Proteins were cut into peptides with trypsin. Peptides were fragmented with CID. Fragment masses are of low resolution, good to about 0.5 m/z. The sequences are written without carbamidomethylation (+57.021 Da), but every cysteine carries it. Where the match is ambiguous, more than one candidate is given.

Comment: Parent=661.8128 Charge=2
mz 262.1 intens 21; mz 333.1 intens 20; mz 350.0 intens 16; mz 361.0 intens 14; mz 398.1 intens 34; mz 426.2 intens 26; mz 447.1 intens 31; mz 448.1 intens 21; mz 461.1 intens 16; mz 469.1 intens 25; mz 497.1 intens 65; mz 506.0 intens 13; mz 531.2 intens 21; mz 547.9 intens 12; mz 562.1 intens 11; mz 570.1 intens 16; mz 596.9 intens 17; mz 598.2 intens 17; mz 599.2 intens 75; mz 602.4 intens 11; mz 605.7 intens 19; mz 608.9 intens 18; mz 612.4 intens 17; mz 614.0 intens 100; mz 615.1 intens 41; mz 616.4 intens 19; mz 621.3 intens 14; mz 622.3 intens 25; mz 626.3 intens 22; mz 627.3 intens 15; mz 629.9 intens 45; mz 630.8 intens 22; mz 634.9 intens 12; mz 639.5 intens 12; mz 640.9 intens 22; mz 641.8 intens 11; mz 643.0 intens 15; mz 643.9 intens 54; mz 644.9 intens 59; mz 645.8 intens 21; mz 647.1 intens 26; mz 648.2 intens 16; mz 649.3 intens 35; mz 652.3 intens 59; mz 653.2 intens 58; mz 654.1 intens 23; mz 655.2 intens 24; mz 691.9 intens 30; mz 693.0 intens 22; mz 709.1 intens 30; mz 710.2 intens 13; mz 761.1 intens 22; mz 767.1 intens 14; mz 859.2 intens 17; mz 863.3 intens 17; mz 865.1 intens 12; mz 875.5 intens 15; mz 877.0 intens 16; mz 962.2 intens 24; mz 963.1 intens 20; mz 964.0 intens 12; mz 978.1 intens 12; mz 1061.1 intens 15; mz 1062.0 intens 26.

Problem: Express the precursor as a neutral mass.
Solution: 1321.611 Da, which is the difference m/z − 1.00728 multiplied by 2.

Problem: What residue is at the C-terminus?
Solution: Arginine, symbol R.

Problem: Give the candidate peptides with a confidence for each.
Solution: GGFVSNM(ox)PGDVAR
Confidence in the match: 0.99
Alternatives: none

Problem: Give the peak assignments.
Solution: y6 614.0 | precursor-18^2 652.3 | y6 13C 615.1 | b7 709.1 | y9 962.2 | y7 761.1 | b3 262.1 | y10^2 531.2 | a4 333.1 | b9 863.3 | y10 1061.1 | b4 361.0 | b7 13C 710.2 | b10 978.1 | b6 562.1

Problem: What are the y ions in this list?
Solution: y6, y7, y9 and y10.

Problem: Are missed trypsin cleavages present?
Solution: There are none.

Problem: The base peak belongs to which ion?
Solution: The peak at m/z 614.0 comes from y6, that is, the last 6 residues (PGDVAR), charge 1+.

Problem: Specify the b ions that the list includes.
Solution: b3, b4, b6, b7, b9 and b10.